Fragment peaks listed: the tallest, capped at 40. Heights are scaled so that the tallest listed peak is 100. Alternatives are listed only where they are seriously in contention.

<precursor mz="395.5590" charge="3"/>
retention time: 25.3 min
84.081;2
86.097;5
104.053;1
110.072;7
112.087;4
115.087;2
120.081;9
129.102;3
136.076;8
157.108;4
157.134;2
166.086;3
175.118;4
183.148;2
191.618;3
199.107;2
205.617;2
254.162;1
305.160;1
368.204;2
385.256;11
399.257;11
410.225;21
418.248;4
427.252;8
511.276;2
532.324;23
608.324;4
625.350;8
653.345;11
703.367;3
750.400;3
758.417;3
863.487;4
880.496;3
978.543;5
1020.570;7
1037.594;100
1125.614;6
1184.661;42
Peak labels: y1+ +F = 166.086, y4+ +PLR = 532.324, y6+ +PE = 758.417, b2++ +RR = 157.108, b3+ +N = 427.252, b5+ +PE = 653.345, b6+ +P = 750.400, b7+ +L = 863.487, y2-NH3+ = 305.160, y3-NH3+ = 418.248, b3-NH3+ = 410.225, b3-NH3++ = 205.617, a3+ = 399.257, a5+ = 625.350, parent+ = 1184.661, RNP internal = 368.204, immonium L/I = 86.097, immonium R-NH3 = 112.087, immonium F = 120.081
Candidate peptides:
- RRNPEPLRF - 99%
PTMs: none
Chemical formula: C52H85N19O13
Calculated monoisotopic mass: 1183.6574 Da
Precursor mass error: -1.9 ppm
Backbone bonds with an ion: 6 of 8
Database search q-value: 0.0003
Observed mass: 1183.655 Da

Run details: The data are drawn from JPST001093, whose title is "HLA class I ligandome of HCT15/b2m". The sample material stems from Homo sapiens. There was no protease digestion in this experiment. The mass spectrometer was Q Exactive.